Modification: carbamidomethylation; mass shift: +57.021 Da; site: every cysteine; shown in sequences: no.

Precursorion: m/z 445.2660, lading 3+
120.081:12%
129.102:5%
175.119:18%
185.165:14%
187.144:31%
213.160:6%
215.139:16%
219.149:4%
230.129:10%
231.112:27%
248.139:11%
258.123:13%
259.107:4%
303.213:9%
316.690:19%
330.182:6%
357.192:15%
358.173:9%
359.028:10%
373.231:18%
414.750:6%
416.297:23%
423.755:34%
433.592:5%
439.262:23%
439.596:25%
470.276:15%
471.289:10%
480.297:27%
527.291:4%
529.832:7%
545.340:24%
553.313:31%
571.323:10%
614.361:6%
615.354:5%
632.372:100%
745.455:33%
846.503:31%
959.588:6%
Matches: {"QFVLTLSELKR": "99%"}
Elemental formula: C61H104N16O17
Calculated monoisotopic mass: 1332.7765 Da
Backbone bonds with an ion: 9 of 10
Source protein: DNA-directed RNA polymerase III subunit RPC5 (POLR3E, Q9NVU0)
Residues: 573-583
Species: Homo sapiens
Precursor neutral mass: 1332.776 Da
Labelled peaks:
120.081:12% "immonium F"
129.102:5% "unknown"
175.119:18% "y1"
185.165:14% "internal-VL-CO"
187.144:31% "internal-LT-CO"
213.160:6% "internal-VL"
215.139:16% "internal-LT"
219.149:4% "unknown"
230.129:10% "unknown"
231.112:27% "unknown"
248.139:11% "a2"
258.123:13% "b2-H2O"
259.107:4% "b2-NH3"
303.213:9% "y2"
316.690:19% "y5^2+"
330.182:6% "unknown"
357.192:15% "b3-H2O"
358.173:9% "b3-NH3"
359.028:10% "unknown"
373.231:18% "y6^2+"
414.750:6% "y7-H2O^2+"
416.297:23% "y3"
423.755:34% "y7^2+"
433.592:5% "unknown"
439.262:23% "prec-H2O^3+"
439.596:25% "prec-H2O^3+ isotope"
470.276:15% "b4-H2O"
471.289:10% "y8-H2O^2+"
480.297:27% "y8^2+"
527.291:4% "unknown"
529.832:7% "y9^2+"
545.340:24% "y4"
553.313:31% "unknown"
571.323:10% "b5-H2O"
614.361:6% "y5-H2O"
615.354:5% "unknown"
632.372:100% "y5"
745.455:33% "y6"
846.503:31% "y7"
959.588:6% "y8"

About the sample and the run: The sample originates from Homo sapiens. Protease for the digest: trypsin. Fragmentation used: HCD.